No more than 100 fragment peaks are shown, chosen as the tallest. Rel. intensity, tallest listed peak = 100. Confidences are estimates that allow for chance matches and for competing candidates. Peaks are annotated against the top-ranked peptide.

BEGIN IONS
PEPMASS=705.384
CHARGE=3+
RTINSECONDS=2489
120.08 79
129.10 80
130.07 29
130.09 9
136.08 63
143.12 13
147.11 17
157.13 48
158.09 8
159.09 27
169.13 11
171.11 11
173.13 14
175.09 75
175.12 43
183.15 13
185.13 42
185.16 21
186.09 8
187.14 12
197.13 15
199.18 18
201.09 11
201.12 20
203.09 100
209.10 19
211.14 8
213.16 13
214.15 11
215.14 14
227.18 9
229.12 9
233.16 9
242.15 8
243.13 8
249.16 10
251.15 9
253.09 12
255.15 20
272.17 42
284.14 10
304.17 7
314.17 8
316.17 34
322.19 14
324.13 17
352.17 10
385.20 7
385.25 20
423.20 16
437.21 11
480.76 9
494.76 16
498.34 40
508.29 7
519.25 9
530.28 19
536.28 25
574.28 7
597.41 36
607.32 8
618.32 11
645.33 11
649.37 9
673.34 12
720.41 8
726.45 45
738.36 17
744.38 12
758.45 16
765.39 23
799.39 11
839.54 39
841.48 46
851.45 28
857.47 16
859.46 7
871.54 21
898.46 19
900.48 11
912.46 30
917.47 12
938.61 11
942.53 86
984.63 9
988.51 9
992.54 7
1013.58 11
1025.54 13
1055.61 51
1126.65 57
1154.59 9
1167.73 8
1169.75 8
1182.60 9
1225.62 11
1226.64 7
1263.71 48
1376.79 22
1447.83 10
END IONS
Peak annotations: y1 +R at 175.12 | y2 +P at 272.17 | y3 +I at 385.25 | y4 +I at 498.34 | y5 +V at 597.41 | y6 +E at 726.45 | y7 +D at 841.48 | y8 +T at 942.53 | y9 +L at 1055.61 | y10 +A at 1126.65 | y11 +H at 1263.71 | y12 +L at 1376.79 | y13 +A at 1447.83 | b2 +MA at 203.09 | b3 +I at 316.17 | b7 at 738.36 | b8 +L at 851.45 | b9 +H at 988.51 | b9 2+ at 494.76 | b10 2+ +A at 530.28 | y1-NH3 at 158.09 | y2-NH3 at 255.15 | a2 at 175.09 | int. AI-CO at 157.13 | int. IP-CO at 183.15 | int. AI at 185.13 | int. IV-CO at 185.16 | int. LT-CO at 187.14 | int. LT-H2O at 197.13 | int. II-CO at 199.18 | int. EV-CO at 201.12 | int. HA at 209.10 | int. IP at 211.14 | int. IV at 213.16 | int. LT at 215.14 | int. II at 227.18 | int. EV at 229.12 | int. LH at 251.15 | int. DH at 253.09 | int. HAL at 322.19 | int. DHA at 324.13 | int. VDHA at 423.20
Best match: MAIVDHALHALTDEVIIPR
Reliability: 0.99
Modified residues: none
Formula: C94H156N26O27S
Calculated monoisotopic mass: 2113.1354 Da
Bonds covered: 15 of 18
Neutral mass: 2113.130 Da
Order not shown by the fragments: M1-A2, V4-H6

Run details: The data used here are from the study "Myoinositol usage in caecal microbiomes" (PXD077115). The origin of the sample is Gallus gallus. Sample conditions: material: enrichment culture cell pellet from caecal digesta; treatment: 13C-labelled myo-inositol, 1 mM; dose: 1 mM; time: 8 hour incubation; medium: anaerobic minimal medium, 39 °C. Proteins were subjected to digestion with trypsin. Run on Q Exactive HF, fragmented with HCD.